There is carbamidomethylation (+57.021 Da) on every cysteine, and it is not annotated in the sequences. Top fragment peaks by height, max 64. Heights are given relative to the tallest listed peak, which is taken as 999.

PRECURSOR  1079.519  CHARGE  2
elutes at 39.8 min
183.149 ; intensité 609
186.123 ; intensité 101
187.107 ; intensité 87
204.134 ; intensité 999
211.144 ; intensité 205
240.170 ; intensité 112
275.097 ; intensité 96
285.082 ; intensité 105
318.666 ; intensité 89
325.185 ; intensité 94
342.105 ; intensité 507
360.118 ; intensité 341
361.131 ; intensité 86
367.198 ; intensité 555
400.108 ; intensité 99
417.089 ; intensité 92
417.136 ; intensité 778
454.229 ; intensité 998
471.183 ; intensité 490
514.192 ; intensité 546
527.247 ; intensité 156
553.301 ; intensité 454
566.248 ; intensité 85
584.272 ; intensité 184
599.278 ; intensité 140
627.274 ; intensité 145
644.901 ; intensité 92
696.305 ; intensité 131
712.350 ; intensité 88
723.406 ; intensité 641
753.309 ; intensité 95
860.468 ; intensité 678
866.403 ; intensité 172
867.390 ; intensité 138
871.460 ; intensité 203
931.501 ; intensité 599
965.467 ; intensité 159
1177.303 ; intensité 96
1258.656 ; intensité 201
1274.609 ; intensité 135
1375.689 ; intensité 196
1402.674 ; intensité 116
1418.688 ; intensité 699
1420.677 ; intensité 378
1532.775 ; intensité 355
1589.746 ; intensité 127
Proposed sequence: (carb)-GDSGGPLLCNNVAHGIVSYGK
P(correct): 0.99
Formula: C91H144N28O31S; Calculated monoisotopic mass: 2157.0273 Da; Matched intensity: 73%; Cleavages seen: 13 of 20; Source protein: Cathepsin G (CTSG, P08311); Protein positions: 199-219; Species: Homo sapiens; Residues whose order the peaks leave open: G1-G4, N10-V12, G15-I16, G20-K21
Explained peaks:
183.149 ; intensité 609 "internal PL-CO"
186.123 ; intensité 101 "y2-H2O"
187.107 ; intensité 87 "y2-NH3"
204.134 ; intensité 999 "y2"
211.144 ; intensité 205 "internal PL"
240.170 ; intensité 112 "unknown"
275.097 ; intensité 96 "a3"
285.082 ; intensité 105 "b3-H2O"
318.666 ; intensité 89 "unknown"
325.185 ; intensité 94 "unknown"
342.105 ; intensité 507 "b4-H2O"
360.118 ; intensité 341 "b4"
361.131 ; intensité 86 "unknown"
367.198 ; intensité 555 "y3"
400.108 ; intensité 99 "unknown"
417.089 ; intensité 92 "unknown"
417.136 ; intensité 778 "b5"
454.229 ; intensité 998 "y4"
471.183 ; intensité 490 "unknown"
514.192 ; intensité 546 "b6"
527.247 ; intensité 156 "unknown"
553.301 ; intensité 454 "y5"
566.248 ; intensité 85 "unknown"
584.272 ; intensité 184 "unknown"
599.278 ; intensité 140 "a7"
627.274 ; intensité 145 "b7"
644.901 ; intensité 92 "unknown"
696.305 ; intensité 131 "unknown"
712.350 ; intensité 88 "internal PLLCNN"
723.406 ; intensité 641 "y7"
753.309 ; intensité 95 "unknown"
860.468 ; intensité 678 "y8"
866.403 ; intensité 172 "unknown"
867.390 ; intensité 138 "unknown"
871.460 ; intensité 203 "y16(2+)"
931.501 ; intensité 599 "y9"
965.467 ; intensité 159 "unknown"
1177.303 ; intensité 96 "unknown"
1258.656 ; intensité 201 "y12"
1274.609 ; intensité 135 "unknown"
1375.689 ; intensité 196 "unknown"
1402.674 ; intensité 116 "unknown"
1418.688 ; intensité 699 "y13"
1420.677 ; intensité 378 "unknown"
1532.775 ; intensité 355 "unknown"
1589.746 ; intensité 127 "unknown"

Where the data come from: The sample under study is from Homo sapiens. Experimental condition: material: lung tissue; clinical group: lung squamous cell carcinoma tumor; method: label-free LC-MS/MS, Q Exactive, basic reversed-phase fractionation; fraction: bRPLC fraction 01. Enzyme used for proteolysis: trypsin. Frag. method: HCD.